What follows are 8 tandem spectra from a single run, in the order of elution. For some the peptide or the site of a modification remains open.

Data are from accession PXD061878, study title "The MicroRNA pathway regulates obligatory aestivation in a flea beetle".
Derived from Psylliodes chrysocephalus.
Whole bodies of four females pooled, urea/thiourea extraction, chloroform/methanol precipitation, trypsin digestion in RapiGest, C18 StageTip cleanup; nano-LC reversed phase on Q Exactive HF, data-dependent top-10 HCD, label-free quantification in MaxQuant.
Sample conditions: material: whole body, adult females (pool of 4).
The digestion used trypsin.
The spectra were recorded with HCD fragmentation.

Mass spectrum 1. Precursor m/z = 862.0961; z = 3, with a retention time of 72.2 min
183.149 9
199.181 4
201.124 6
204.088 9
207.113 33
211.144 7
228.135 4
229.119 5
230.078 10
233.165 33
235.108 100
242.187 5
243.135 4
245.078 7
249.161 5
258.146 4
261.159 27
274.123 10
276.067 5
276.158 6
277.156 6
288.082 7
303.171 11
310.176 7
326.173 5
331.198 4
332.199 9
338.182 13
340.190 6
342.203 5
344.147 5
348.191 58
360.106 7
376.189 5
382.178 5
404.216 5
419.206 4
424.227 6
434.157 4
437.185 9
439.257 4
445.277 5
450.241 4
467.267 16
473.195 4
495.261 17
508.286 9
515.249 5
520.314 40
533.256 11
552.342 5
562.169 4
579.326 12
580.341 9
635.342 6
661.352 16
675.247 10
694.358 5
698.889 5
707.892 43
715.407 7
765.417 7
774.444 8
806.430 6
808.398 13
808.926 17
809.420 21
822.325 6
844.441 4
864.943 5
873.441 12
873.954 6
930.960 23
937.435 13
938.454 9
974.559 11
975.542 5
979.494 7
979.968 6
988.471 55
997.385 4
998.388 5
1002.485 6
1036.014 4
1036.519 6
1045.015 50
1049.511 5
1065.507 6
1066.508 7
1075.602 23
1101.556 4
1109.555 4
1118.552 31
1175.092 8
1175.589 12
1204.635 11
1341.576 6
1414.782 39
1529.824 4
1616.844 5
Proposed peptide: YALFLDDESDPLETLSLKEQEK selected as M+1 (prob. 99%)
What each peak is: 276.158 (y(2)) | 404.216 (y(3)) | 533.256 (y(4)) | 661.352 (y(5)) | 774.444 (y(6)) | 974.559 (y(8)) | 1075.602 (y(9)) | 1204.635 (y(10)) | 1414.782 (y(12)) | 707.892 (y(12)^2) | 1529.824 (y(13)) | 765.417 (y(13)^2) | 1616.844 (y(14)) | 808.926 (y(14)^2) | 873.441 (y(15)^2) | 930.960 (y(16)^2) | 988.471 (y(17)^2) | 1045.015 (y(18)^2) | 1118.552 (y(19)^2) | 1175.092 (y(20)^2) | 235.108 (b(2)) | 348.191 (b(3)) | 495.261 (b(4)) | 258.146 (y(2)-H2O) | 515.249 (y(4)-H2O) | 844.441 (y(7)-NH3) | 698.889 (y(12)-H2O^2) | 864.943 (y(15)-NH3^2) | 979.968 (y(17)-NH3^2) | 1036.014 (y(18)-H2O^2) | 1109.555 (y(19)-H2O^2) | 207.113 (a(2)) | 467.267 (a(4)) | 183.149 (int(PL-CO)) | 201.124 (int(LS)) | 211.144 (int(PL)) | 229.119 (int(LD)) | 233.165 (int(LF-CO)) | 242.187 (int(LK)) | 243.135 (int(LE)) | 245.078 (int(DE)) | 261.159 (int(LF)) | 326.173 (int(DPL)) | 332.199 (int(ALF)) | 340.190 (int(PLE)) | 344.147 (int(LDD)) | 360.106 (int(DDE)) | 376.189 (int(FLD)) | 809.420 (y(14)^2 M+1) | 1036.519 (y(18)-H2O^2 M+1) | 1175.589 (y(20)^2 M+1)

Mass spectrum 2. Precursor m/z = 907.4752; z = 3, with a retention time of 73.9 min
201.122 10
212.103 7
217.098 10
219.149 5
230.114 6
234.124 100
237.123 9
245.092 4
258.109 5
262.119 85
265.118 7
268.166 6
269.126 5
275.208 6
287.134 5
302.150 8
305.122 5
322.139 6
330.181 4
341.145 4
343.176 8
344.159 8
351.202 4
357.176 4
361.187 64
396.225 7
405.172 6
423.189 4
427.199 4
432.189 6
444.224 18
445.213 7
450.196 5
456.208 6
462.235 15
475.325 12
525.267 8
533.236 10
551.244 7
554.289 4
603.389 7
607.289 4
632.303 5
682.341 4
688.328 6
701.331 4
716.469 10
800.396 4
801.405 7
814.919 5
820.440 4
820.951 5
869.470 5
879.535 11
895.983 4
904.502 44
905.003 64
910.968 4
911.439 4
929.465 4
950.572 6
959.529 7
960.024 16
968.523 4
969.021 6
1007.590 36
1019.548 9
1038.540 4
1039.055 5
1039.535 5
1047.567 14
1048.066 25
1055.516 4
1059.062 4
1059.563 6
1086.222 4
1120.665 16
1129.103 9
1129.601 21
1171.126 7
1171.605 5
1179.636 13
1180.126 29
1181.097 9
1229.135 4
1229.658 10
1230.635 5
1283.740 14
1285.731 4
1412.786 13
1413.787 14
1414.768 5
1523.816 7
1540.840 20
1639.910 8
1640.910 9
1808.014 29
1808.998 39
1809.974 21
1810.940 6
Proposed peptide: NFVTYGTQ[+0.9840]PAVQEYLGAYLQSLKK selected as M+1 (prob. 65%); or NFVTYGTQPAVQEYLGAYLQSLKK selected as M+2 (prob. 20%); or NFVTYGTQPAVQ[+0.9840]EYLGAYLQSLKK selected as M+1 (prob. 5%)
Deamidation and a 13C precursor both add about 1 Da.
What each peak is for the leading candidate: 275.208 (y(2)) | 475.325 (y(4)) | 603.389 (y(5)) | 716.469 (y(6)) | 879.535 (y(7)) | 950.572 (y(8)) | 1007.590 (y(9)) | 1120.665 (y(10)) | 1283.740 (y(11)) | 1412.786 (y(12)) | 1540.840 (y(13)) | 1639.910 (y(14)) | 1808.014 (y(16)) | 904.502 (y(16)^2) | 969.021 (y(17)^2) | 1019.548 (y(18)^2) | 1048.066 (y(19)^2) | 1129.601 (y(20)^2) | 1180.126 (y(21)^2) | 1229.658 (y(22)^2) | 262.119 (b(2)) | 361.187 (b(3)) | 462.235 (b(4)) | 1523.816 (y(13)-NH3) | 895.983 (y(16)-NH3^2) | 960.024 (y(17)-H2O^2) | 1039.055 (y(19)-H2O^2) | 1039.535 (y(19)-NH3^2) | 1171.126 (y(21)-H2O^2) | 1171.605 (y(21)-NH3^2) | 245.092 (b(2)-NH3) | 343.176 (b(3)-H2O) | 344.159 (b(3)-NH3) | 444.224 (b(4)-H2O) | 445.213 (b(4)-NH3) | 607.289 (b(5)-H2O) | 234.124 (a(2)) | 201.122 (int(VT)) | 230.114 (int(QE-CO)) | 237.123 (int(TY-CO)) | 258.109 (int(QE)) | 265.118 (int(TY)) | 268.166 (int(PAV)) | 322.139 (int(TYG)) | 357.176 (int(VQE)) | 396.225 (int(PAVQ)) | 423.189 (int(TYGT)) | 525.267 (int(PAVQE)) | 688.328 (int(PAVQEY)) | 905.003 (y(16)^2 M+1) | 1413.787 (y(12) M+1) | 1640.910 (y(14) M+1)

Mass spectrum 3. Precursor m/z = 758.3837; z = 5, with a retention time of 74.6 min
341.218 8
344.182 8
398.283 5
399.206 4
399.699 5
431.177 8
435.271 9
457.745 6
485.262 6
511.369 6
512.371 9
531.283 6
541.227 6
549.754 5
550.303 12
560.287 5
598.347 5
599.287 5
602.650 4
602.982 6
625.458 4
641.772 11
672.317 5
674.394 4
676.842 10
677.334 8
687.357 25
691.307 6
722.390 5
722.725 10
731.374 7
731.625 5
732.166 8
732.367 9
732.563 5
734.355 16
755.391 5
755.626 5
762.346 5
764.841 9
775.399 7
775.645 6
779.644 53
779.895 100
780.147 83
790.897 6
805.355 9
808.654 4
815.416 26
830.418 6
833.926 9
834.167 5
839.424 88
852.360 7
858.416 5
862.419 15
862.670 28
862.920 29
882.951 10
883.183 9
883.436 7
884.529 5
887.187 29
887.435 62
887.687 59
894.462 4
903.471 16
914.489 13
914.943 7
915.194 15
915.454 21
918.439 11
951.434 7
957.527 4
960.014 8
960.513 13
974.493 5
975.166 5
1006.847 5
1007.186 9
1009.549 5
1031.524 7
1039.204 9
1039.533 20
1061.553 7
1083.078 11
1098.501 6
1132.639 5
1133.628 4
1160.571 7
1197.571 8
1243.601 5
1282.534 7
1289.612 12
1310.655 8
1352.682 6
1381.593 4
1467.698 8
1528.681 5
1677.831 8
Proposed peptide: LQVDTDPPHDYNQVFVLKPLN[+0.9840]GSFFVQHDIFR selected as M+1 (prob. 90%)
What each peak is: 435.271 (y(3)) | 550.303 (y(4)) | 687.357 (y(5)) | 344.182 (y(5)^2) | 815.416 (y(6)) | 914.489 (y(7)) | 457.745 (y(7)^2) | 1061.553 (y(8)) | 531.283 (y(8)^2) | 1352.682 (y(11)) | 676.842 (y(11)^2) | 1467.698 (y(12)) | 734.355 (y(12)^2) | 790.897 (y(13)^2) | 1677.831 (y(14)) | 839.424 (y(14)^2) | 903.471 (y(15)^2) | 602.650 (y(15)^3) | 960.014 (y(16)^2) | 1009.549 (y(17)^2) | 1083.078 (y(18)^2) | 722.390 (y(18)^3) | 974.493 (y(24)^3) | 1006.847 (y(25)^3) | 1039.204 (y(26)^3) | 341.218 (b(3)) | 672.317 (b(6)) | 762.346 (b(13)^2) | 399.206 (y(6)-H2O^2) | 399.699 (y(6)-NH3^2) | 830.418 (y(14)-H2O^2) | 894.462 (y(15)-H2O^2) | 431.177 (int(VDTD)) | 602.982 (y(15)^3 M+1) | 722.725 (y(18)^3 M+1) | 960.513 (y(16)^2 M+1) | 1007.186 (y(25)^3 M+1) | 1039.533 (y(26)^3 M+1)

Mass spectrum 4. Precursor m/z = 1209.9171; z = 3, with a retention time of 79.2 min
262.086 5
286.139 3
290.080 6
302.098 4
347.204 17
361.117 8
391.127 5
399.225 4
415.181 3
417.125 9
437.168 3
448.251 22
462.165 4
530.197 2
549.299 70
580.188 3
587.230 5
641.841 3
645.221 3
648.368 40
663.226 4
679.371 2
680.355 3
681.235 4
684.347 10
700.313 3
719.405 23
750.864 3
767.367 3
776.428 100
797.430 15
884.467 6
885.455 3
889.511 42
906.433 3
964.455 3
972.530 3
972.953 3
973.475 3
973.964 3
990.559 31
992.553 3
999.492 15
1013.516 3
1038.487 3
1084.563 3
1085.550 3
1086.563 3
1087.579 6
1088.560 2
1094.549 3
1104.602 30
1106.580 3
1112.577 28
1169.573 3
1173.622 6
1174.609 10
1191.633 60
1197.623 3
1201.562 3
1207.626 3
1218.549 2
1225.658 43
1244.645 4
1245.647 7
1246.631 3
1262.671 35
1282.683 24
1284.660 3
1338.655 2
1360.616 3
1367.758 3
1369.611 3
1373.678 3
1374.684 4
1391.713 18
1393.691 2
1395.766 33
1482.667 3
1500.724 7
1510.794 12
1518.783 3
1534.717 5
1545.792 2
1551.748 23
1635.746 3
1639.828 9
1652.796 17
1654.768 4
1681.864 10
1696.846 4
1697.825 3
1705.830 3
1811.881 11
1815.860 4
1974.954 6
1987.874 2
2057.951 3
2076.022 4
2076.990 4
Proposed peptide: GGTAFLHISDLLGIDEGDYTC[+57.0215]EASNTLGAVTTTAR selected as M+1 (prob. 99%)
What each peak is: 347.204 (y(3)) | 448.251 (y(4)) | 549.299 (y(5)) | 648.368 (y(6)) | 719.405 (y(7)) | 776.428 (y(8)) | 889.511 (y(9)) | 990.559 (y(10)) | 1104.602 (y(11)) | 1191.633 (y(12)) | 1262.671 (y(13)) | 1391.713 (y(14)) | 1551.748 (y(15)) | 1652.796 (y(16)) | 1815.860 (y(17)) | 684.347 (b(7)) | 797.430 (b(8)) | 884.467 (b(9)) | 999.492 (b(10)) | 1112.577 (b(11)) | 1225.658 (b(12)) | 1282.683 (b(13)) | 641.841 (b(13)^2) | 1395.766 (b(14)) | 1510.794 (b(15)) | 1639.828 (b(16)) | 1696.846 (b(17)) | 1811.881 (b(18)) | 1974.954 (b(19)) | 1218.549 (b(23)^2) | 1369.611 (b(26)^2) | 1087.579 (y(11)-NH3) | 1173.622 (y(12)-H2O) | 1174.609 (y(12)-NH3) | 1244.645 (y(13)-H2O) | 1245.647 (y(13)-NH3) | 1374.684 (y(14)-NH3) | 1534.717 (y(15)-NH3) | 767.367 (y(15)-H2O^2) | 1635.746 (y(16)-NH3) | 1697.825 (y(32)-NH3^2) | 1360.616 (b(26)-H2O^2) | 262.086 (int(TC[+57.0215])) | 286.139 (int(GID)) | 290.080 (int(C[+57.0215]E)) | 302.098 (int(DEG)) | 361.117 (int(C[+57.0215]EA)) | 391.127 (int(TC[+57.0215]E)) | 399.225 (int(DLLG)) | 415.181 (int(GIDE)) | 417.125 (int(DEGD)) | 437.168 (int(GDYT)) | 462.165 (int(TC[+57.0215]EA))

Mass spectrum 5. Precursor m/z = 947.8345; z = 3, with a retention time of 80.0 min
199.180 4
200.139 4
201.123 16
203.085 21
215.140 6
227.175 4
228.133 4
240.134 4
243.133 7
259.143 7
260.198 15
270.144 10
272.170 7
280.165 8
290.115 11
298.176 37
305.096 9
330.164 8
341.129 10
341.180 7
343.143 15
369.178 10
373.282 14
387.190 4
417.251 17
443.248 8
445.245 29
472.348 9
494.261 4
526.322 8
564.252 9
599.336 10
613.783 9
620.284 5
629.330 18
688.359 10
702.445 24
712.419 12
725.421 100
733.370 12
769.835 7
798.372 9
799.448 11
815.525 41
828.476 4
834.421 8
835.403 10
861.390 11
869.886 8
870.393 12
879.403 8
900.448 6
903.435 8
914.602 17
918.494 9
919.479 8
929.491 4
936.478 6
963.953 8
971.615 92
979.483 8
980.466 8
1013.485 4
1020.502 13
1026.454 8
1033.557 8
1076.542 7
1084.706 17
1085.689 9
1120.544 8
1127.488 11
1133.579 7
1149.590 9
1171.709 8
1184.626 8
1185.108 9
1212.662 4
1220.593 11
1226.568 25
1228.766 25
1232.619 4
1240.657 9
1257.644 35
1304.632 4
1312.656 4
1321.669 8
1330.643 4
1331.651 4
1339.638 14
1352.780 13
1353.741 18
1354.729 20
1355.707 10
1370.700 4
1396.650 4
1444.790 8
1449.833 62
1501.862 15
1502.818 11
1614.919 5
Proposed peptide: LSC[+57.0215]GPDFNHVVLGSEGSLGVITEVILK selected as M+1 (prob. 99%)
What each peak is: 260.198 (y(2)) | 373.282 (y(3)) | 472.348 (y(4)) | 702.445 (y(6)) | 815.525 (y(7)) | 914.602 (y(8)) | 971.615 (y(9)) | 1084.706 (y(10)) | 1171.709 (y(11)) | 1228.766 (y(12)) | 1501.862 (y(15)) | 1614.919 (y(16)) | 1240.657 (y(24)^2) | 201.123 (b(2)) | 1127.488 (b(10)) | 564.252 (b(10)^2) | 1226.568 (b(11)) | 613.783 (b(11)^2) | 1339.638 (b(12)) | 1396.650 (b(13)) | 963.953 (b(19)^2) | 1013.485 (b(20)^2) | 1120.544 (b(22)^2) | 799.448 (y(16)-NH3^2) | 1355.707 (y(26)-NH3^2) | 343.143 (b(3)-H2O) | 798.372 (b(15)-NH3^2) | 869.886 (b(17)-H2O^2) | 870.393 (b(17)-NH3^2) | 330.164 (int(TEV)) | 387.190 (int(LGSE)) | 443.248 (int(VITE))

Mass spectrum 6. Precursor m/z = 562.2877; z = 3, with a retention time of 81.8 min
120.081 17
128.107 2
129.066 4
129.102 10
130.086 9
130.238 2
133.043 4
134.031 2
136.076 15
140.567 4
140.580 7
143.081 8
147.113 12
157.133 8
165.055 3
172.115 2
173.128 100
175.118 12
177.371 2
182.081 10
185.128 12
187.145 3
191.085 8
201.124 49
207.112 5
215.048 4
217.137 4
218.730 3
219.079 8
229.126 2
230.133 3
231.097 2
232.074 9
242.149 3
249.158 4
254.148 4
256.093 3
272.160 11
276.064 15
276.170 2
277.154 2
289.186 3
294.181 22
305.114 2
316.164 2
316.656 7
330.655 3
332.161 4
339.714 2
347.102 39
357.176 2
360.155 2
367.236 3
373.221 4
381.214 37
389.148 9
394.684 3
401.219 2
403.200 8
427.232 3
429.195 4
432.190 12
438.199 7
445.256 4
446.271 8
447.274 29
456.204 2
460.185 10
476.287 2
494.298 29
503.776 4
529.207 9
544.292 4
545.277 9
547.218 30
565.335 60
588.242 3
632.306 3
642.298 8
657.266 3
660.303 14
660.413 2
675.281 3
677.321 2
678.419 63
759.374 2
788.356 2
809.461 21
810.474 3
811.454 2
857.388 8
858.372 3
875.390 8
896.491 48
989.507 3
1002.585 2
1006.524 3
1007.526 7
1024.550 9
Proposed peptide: SLAC[+57.0215]DLQSMLALSFK selected as M+1 (prob. 99%)
What each peak is: 147.113 (y(1)) | 294.181 (y(2)) | 381.214 (y(3)) | 494.298 (y(4)) | 565.335 (y(5)) | 678.419 (y(6)) | 339.714 (y(6)^2) | 809.461 (y(7)) | 896.491 (y(8)) | 1024.550 (y(9)) | 201.124 (b(2)) | 272.160 (b(3)) | 432.190 (b(4)) | 547.218 (b(5)) | 660.303 (b(6)) | 788.356 (b(7)) | 875.390 (b(8)) | 129.102 (y(1)-H2O) | 130.086 (y(1)-NH3) | 276.170 (y(2)-H2O) | 277.154 (y(2)-NH3) | 476.287 (y(4)-H2O) | 660.413 (y(6)-H2O) | 1007.526 (y(9)-NH3) | 503.776 (y(9)-H2O^2) | 254.148 (b(3)-H2O) | 529.207 (b(5)-H2O) | 857.388 (b(8)-H2O) | 858.372 (b(8)-NH3) | 173.128 (a(2)) | 632.306 (a(6)) | 157.133 (int(LA-CO)) | 185.128 (int(LA)) | 191.085 (int(SM-CO)) | 219.079 (int(SM)) | 232.074 (int(AC[+57.0215])) | 242.149 (int(LQ)) | 276.064 (int(C[+57.0215]D)) | 332.161 (int(SML)) | 347.102 (int(AC[+57.0215]D)) | 357.176 (int(DLQ)) | 389.148 (int(C[+57.0215]DL)) | 403.200 (int(SMLA)) | 460.185 (int(LAC[+57.0215]D)) | 120.081 (imm. F) | 133.043 (imm. C(cam))

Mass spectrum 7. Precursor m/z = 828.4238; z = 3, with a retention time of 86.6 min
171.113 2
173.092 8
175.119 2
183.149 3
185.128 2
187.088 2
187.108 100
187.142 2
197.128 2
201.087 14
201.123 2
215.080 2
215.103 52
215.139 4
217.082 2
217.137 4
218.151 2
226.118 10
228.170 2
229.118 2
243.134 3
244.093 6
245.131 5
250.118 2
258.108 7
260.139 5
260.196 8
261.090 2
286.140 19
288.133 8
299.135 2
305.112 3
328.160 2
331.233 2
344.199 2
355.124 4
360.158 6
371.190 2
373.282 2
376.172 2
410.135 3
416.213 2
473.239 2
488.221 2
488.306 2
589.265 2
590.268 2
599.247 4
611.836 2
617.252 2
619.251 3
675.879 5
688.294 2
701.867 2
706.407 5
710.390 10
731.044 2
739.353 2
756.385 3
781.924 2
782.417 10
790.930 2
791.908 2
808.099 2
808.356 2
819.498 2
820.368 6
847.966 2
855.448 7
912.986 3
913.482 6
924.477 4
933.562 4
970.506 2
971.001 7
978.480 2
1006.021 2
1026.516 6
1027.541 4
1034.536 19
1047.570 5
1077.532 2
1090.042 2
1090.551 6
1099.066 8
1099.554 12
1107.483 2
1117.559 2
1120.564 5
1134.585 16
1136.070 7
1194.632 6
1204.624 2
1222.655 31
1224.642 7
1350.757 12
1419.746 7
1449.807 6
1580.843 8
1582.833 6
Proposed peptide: DVAEGADMLMVKPVMIYMDILK selected as M+1 (prob. 99%)
What each peak is: 260.196 (y(2)) | 373.282 (y(3)) | 187.142 (y(3)^2) | 488.306 (y(4)) | 782.417 (y(6)) | 1026.516 (y(8)) | 1222.655 (y(10)) | 611.836 (y(10)^2) | 1350.757 (y(11)) | 675.879 (y(11)^2) | 1449.807 (y(12)) | 1580.843 (y(13)) | 790.930 (y(13)^2) | 912.986 (y(15)^2) | 970.506 (y(16)^2) | 1006.021 (y(17)^2) | 1034.536 (y(18)^2) | 1099.066 (y(19)^2) | 1134.585 (y(20)^2) | 215.103 (b(2)) | 286.140 (b(3)) | 1204.624 (y(10)-H2O) | 781.924 (y(13)-H2O^2) | 1090.042 (y(19)-H2O^2) | 1090.551 (y(19)-NH3^2) | 187.108 (a(2)) | 171.113 (int(VA)) | 173.092 (int(AE-CO)) | 197.128 (int(PV)) | 201.087 (int(AE)) | 201.123 (int(DI-CO)) | 217.137 (int(ML-CO)) | 228.170 (int(VK)) | 229.118 (int(DI)) | 244.093 (int(GAD)) | 245.131 (int(ML)) | 258.108 (int(AEG)) | 344.199 (int(LMV)) | 360.158 (int(DML)) | 376.172 (int(MLM)) | 410.135 (int(YMD)) | 473.239 (int(MDIL)) | 913.482 (y(15)^2 M+1) | 971.001 (y(16)^2 M+1)

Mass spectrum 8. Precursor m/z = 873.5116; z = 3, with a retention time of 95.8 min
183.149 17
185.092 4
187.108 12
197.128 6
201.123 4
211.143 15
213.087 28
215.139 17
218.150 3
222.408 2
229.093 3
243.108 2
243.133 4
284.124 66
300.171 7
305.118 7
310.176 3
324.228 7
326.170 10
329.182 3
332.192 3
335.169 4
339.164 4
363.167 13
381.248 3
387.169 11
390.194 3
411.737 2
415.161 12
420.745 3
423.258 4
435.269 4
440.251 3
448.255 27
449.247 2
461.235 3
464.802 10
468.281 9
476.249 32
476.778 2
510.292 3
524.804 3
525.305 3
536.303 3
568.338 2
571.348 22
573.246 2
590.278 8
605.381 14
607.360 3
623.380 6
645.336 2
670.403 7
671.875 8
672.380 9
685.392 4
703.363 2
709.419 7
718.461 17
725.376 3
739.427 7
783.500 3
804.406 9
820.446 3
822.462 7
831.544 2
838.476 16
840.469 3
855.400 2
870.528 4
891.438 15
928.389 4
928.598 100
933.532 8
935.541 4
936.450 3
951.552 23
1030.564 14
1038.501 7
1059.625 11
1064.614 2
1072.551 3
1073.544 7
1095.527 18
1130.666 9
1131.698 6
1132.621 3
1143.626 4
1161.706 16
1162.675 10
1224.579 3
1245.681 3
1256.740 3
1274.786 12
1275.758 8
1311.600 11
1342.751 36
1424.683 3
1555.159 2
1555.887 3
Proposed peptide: IAGSPLGIELPILPDAMPILGLFLR selected as M+2 (prob. 99%)
What each peak is: 435.269 (y(3)) | 605.381 (y(5)) | 718.461 (y(6)) | 831.544 (y(7)) | 928.598 (y(8)) | 464.802 (y(8)^2) | 1059.625 (y(9)) | 1130.666 (y(10)) | 1245.681 (y(11)) | 1342.751 (y(12)) | 671.875 (y(12)^2) | 329.182 (b(4)) | 709.419 (b(8)) | 838.476 (b(9)) | 951.552 (b(10)) | 1161.706 (b(12)) | 1274.786 (b(13)) | 820.446 (b(9)-H2O) | 933.532 (b(10)-H2O) | 1256.740 (b(13)-H2O) | 284.124 (int(PDA)) | 324.228 (int(LPI)) | 326.170 (int(LPD)) | 381.248 (int(PLGI)) | 510.292 (int(PLGIE)) | 536.303 (int(PILPD)) | 623.380 (int(PLGIEL)) | 672.380 (y(12)^2 M+1)